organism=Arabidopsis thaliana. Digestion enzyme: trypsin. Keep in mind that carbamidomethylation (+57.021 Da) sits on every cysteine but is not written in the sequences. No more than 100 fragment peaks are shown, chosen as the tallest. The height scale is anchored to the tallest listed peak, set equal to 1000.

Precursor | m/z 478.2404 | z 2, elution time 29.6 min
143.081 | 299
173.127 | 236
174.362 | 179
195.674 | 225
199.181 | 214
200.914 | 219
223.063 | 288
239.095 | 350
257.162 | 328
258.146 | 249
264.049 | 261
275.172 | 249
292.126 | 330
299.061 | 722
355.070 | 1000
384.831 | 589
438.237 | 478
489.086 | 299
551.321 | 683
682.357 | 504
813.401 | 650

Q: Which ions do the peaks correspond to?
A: y2 275.172 | y3 438.237 | y4 551.321 | y5 682.357 | y6 813.401 | b2 143.081 | y2-H2O 257.162 | y2-NH3 258.146

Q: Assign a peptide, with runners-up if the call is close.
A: AAMMLYQK
Reliability: high
Alternative assignments: nothing close

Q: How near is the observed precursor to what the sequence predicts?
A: The m/z should be 478.2406 in theory, so the error is -0.5 ppm.

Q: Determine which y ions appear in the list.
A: y2, y3, y4, y5 and y6.

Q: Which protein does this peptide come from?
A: RNA exonuclease 4 (Q9LK97), residues 263 to 270; number of other genes with the same peptide: 2.